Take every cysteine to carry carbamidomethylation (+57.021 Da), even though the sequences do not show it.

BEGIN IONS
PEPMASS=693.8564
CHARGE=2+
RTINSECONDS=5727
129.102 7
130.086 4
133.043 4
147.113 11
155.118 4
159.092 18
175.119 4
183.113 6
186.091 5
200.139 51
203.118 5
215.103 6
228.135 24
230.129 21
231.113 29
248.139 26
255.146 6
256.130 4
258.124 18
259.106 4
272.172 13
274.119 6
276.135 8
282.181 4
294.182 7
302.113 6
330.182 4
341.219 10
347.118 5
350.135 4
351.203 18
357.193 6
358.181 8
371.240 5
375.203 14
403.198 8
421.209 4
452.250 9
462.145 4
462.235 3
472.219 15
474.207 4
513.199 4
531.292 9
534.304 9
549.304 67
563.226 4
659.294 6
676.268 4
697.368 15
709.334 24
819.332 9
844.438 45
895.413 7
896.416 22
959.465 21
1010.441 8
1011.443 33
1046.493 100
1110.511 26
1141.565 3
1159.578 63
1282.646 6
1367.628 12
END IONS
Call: NLISDFYYVPR (0.99)
Modifications: none
Molecular formula: C66H95N15O18
Theoretical neutral mass: 1385.6980 Da
Precursor error: +0.2 ppm
Intensity explained: 41%
Backbone bonds with an ion: 9 of 10
Precursor neutral mass: 1385.698 Da
Order not shown by the fragments: N1-L2
Peak annotations: 175.119 [y1] | 272.172 [y2] | 371.240 [y3] | 534.304 [y4] | 697.368 [y5] | 844.438 [y6] | 959.465 [y7] | 1046.493 [y8] | 1159.578 [y9] | 228.135 [b2] | 341.219 [b3] | 255.146 [y2-17] | 1141.565 [y9-18] | 200.139 [a2] | 350.135 [SDF internal] | 513.199 [SDFY internal]

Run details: Conditions of this sample: organism: Cuerna striata; material: spermatostyles (pooled from several males); extract: SDS-PAGE gel slice, in-gel tryptic digest; fraction: gel slice 4. Proteins were digested with trypsin. The mass spectrometer used for acquisition was Orbitrap Fusion Lumos.